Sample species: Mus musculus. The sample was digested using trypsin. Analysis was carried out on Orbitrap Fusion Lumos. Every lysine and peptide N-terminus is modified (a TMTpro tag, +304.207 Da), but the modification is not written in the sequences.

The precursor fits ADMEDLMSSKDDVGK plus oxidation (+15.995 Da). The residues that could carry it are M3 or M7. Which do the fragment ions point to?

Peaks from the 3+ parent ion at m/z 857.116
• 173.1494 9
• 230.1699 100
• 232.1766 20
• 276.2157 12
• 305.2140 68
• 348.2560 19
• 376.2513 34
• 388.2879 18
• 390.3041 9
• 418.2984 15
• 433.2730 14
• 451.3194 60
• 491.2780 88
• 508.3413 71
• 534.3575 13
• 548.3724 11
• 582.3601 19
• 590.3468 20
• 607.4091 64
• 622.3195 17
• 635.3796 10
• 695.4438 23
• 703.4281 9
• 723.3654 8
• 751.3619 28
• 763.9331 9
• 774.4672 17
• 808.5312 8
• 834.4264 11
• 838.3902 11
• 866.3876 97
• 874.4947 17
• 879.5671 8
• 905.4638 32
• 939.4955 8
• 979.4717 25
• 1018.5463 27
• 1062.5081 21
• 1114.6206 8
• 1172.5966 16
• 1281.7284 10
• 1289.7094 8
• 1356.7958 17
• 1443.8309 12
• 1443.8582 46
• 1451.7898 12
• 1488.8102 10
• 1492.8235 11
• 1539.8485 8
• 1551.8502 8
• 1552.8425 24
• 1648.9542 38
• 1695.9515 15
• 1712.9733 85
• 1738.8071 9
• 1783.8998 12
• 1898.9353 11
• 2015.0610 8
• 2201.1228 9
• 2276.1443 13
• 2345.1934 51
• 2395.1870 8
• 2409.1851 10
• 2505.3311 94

M7 accounts for b4 at 751.3619, b5 at 866.3876 and b6 at 979.4717, which M3 cannot do. The modification resides on M7; written in full, ADMEDLM[Oxidation]SSKDDVGK.

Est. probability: 99%
Fragment assignments: 305.2140 intact tag | 348.2560 a1 | 376.2513 b1 | 451.3194 y1 | 491.2780 b2 | 508.3413 y2 | 607.4091 y3 | 622.3195 b3 | 635.3796 y6++ | 723.3654 a4 | 751.3619 b4 | 838.3902 a5 | 866.3876 b5 | 979.4717 b6 | 1062.5081 b7-CH4SO | 1356.7958 y7 | 1443.8309 y8 | 1783.8998 b11-CH4SO | 1898.9353 b12-CH4SO | 2015.0610 y13-CH4SO